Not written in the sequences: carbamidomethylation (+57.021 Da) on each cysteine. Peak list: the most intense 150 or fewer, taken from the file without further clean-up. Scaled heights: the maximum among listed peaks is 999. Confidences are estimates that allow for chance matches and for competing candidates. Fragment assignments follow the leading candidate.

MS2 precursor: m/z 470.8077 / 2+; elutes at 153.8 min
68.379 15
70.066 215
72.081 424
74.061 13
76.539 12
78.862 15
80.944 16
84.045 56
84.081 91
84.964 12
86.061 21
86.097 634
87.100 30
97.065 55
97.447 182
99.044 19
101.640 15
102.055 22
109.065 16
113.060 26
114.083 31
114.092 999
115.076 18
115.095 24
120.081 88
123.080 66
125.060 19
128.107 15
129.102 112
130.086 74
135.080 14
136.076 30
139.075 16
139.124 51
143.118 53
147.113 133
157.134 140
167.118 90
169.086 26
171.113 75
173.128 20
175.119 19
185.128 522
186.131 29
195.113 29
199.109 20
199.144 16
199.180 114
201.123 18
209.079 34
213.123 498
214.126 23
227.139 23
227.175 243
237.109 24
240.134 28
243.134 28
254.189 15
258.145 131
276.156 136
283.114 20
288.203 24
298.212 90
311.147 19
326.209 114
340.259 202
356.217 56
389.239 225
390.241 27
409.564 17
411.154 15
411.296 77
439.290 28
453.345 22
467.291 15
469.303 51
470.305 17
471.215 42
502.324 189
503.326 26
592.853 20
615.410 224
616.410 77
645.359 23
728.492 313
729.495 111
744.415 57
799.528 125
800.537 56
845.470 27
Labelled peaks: {"114.092": "a1", "86.097": "imm(L/I)", "185.128": "a2", "213.123": "b2", "72.081": "imm(V)", "728.492": "y6", "227.175": "int LL", "389.239": "y3", "615.410": "y5", "340.259": "int LLL", "502.324": "y4", "276.156": "y2", "147.113": "y1", "258.145": "y2-H2O", "799.528": "y7", "326.209": "b3", "199.180": "int LL-CO", "129.102": "y1-H2O", "729.495": "y6 13C", "84.081": "imm(K-NH3)", "298.212": "a3", "616.410": "y5 13C", "411.296": "a4", "130.086": "y1-NH3", "800.537": "y7 13C", "84.045": "imm(E-H2O)", "356.217": "int LLE", "469.303": "int LLLE", "87.100": "imm(L/I) 13C", "186.131": "a2 13C", "195.113": "b2-H2O", "439.290": "b4", "243.134": "int LE", "390.241": "y3 13C", "503.326": "y4 13C", "115.095": "a1 13C", "214.126": "b2 13C", "102.055": "imm(E)", "453.345": "int LLLL", "470.305": "int LLLE 13C"}
Top candidate: (ac)-VALLLLEK
Match confidence: 0.85
Alternatives: none
Formula: C45H81N9O12; Calculated monoisotopic mass: 939.6005 Da; Precursor error: +0.4 ppm; Matched intensity: 77%; Bond coverage: 7 of 7; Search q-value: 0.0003

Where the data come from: Taxon: Mus musculus. Whole brain lysate pretreated with GDP or GTPγS; anti-Gαo or control IgG crosslinked-bead IP; short SDS-PAGE gel plug, in-gel trypsin digestion; nanoACQUITY UPLC C18, Q Exactive Plus DDA HCD. Sample details: material: whole brain lysate immunoprecipitate; treatment: control IgG IP; extract: gel plug in-gel tryptic digest. For digestion, trypsin was used. Acquired on Q Exactive Plus with HCD.